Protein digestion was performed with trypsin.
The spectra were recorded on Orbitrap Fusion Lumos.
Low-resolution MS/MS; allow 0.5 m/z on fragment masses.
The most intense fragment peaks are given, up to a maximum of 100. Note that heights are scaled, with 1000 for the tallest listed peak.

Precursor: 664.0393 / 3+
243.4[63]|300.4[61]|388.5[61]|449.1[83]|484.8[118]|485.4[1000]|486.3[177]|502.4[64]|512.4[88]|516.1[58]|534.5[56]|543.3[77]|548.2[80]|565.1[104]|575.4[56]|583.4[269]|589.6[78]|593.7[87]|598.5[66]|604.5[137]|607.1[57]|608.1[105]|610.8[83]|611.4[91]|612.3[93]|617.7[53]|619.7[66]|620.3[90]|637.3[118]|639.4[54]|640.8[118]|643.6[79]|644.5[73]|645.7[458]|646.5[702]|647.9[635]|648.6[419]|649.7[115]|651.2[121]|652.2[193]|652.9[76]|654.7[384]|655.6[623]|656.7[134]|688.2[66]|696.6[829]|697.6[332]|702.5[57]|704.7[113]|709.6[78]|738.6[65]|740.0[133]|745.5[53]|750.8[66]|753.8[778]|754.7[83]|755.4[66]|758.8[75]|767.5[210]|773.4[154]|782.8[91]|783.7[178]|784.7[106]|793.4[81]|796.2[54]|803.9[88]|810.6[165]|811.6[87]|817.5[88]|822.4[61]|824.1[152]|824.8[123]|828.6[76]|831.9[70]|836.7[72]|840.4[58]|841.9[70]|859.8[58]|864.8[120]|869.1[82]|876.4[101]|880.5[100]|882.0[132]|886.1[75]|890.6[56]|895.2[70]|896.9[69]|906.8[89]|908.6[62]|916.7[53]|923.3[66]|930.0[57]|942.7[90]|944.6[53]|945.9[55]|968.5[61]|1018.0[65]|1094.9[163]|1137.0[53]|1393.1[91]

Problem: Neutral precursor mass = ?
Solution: The calculation (m/z − 1.00728) × 3 returns 1989.096 Da.

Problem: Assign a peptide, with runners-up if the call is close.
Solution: DLDPAALALDVLQGIPAAAR 99%

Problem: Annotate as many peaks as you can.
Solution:
388.5,y4
485.4,y5
243.4,y5++
598.5,y6
655.6,y7
783.7,y8
896.9,y9
449.1,y9++
647.9,y13++
704.7,y14++
740.0,y15++
824.1,y17++
882.0,y18++
512.4,b5
583.4,b6
696.6,b7
767.5,b8
1094.9,b11
548.2,b11++
604.5,b12++
1393.1,b14
753.8,b15++
793.4,b16-H2O++
486.3,y5 iso1
656.7,y7 iso1
697.6,b7 iso1
784.7,y8 iso1

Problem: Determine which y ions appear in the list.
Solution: y4, y5, y6, y7, y8, y9, y13, y14, y15, y17 and y18.

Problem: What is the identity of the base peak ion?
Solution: You are looking at y5 at m/z 485.4, which corresponds to the last 5 residues (PAAAR), charge 1+.

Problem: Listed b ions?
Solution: b5, b6, b7, b8, b11, b12, b14 and b15.